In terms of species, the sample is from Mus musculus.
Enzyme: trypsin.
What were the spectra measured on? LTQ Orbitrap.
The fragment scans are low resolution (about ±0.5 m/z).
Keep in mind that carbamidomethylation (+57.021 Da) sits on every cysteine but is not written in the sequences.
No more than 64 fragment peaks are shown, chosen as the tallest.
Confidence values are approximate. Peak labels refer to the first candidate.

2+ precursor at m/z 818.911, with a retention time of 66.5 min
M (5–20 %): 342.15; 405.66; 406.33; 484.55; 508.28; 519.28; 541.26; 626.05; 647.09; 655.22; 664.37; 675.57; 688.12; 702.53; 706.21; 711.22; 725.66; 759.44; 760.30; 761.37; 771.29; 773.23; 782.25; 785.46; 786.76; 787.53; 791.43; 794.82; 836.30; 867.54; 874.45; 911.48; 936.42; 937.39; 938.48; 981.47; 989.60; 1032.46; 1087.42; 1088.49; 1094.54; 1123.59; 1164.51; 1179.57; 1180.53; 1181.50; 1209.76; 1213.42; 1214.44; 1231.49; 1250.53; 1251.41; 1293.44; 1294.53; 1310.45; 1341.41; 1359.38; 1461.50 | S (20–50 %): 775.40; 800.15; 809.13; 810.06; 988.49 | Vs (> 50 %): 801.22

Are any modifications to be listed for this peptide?
Yes, as follows: a heavy SILAC label on R13.

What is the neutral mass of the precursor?
First m/z − 1.00728, then × 2: 1635.807 Da.

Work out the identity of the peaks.
y3: 406.33
y4: 519.28
y5: 647.09
y6(2+): 405.66
y8: 981.47
y9: 1094.54
y11: 1310.45
b10: 1231.49
b11: 1359.38
y11-17: 1293.44
b10-18: 1213.42
b10-17: 1214.44
b11-18: 1341.41

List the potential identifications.
1. YYTDLNGYQIQPR[+6.0201] [confident, 99%]

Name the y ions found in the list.
y3, y4, y5, y6, y8, y9 and y11.